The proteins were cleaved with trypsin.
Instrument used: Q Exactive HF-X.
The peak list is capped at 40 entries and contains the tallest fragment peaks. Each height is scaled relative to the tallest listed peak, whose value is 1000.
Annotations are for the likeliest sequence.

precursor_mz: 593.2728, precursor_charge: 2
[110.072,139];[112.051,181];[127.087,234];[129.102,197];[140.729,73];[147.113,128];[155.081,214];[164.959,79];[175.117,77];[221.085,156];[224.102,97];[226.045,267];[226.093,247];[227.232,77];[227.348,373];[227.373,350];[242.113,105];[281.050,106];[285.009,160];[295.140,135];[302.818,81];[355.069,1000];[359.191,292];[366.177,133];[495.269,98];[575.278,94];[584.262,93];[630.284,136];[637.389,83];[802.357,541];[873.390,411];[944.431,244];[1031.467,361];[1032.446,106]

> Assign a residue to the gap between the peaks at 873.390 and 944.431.
A gap of 71.041 fits alanine (A), residue mass 71.037.

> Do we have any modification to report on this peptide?
No, none to report.

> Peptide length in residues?
It has 12 residues.

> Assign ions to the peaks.
147.113  y1 +K
359.191  y3 +PD
802.357  y7
873.390  y8 +A
944.431  y9 +A
1031.467  y10 +S
155.081  b2 +GP
242.113  b3 +S
129.102  y1-H2O
224.102  b3-H2O
295.140  b4-H2O
366.177  b5-H2O
127.087  a2
584.262  parent-H2O++

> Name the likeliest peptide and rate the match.
GPSAAGEQEPDK (confidence 99%)

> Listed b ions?
b2 and b3.